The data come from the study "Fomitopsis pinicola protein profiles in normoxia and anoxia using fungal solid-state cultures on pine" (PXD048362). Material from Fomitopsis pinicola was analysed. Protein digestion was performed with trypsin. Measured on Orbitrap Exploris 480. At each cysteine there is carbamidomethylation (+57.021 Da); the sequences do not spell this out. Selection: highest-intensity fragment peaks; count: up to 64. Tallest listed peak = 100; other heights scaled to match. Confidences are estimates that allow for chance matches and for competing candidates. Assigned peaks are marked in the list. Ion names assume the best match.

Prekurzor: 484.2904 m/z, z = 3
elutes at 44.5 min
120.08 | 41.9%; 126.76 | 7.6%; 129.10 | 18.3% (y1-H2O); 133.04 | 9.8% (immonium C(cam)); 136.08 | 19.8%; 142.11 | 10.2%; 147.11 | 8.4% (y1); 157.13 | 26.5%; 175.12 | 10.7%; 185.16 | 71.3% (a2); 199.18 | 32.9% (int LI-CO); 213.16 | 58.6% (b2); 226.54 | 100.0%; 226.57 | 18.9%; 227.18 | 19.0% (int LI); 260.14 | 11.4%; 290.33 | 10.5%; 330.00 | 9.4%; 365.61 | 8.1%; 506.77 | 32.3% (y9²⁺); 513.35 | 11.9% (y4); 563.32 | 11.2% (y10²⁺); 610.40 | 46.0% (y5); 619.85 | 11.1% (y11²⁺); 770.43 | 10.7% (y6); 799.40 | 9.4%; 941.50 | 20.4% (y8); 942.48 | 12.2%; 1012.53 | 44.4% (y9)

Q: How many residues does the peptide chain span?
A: Its length is 13 residues.

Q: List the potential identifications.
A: LVLIAGNCPPLRK [99%]

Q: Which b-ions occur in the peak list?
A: b2.

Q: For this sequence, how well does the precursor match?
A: Expected m/z 484.2903; deviation +0.3 ppm.

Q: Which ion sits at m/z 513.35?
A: The peak at m/z 513.35 is assigned to y4, which represents the last 4 residues (PLRK), charge 1+.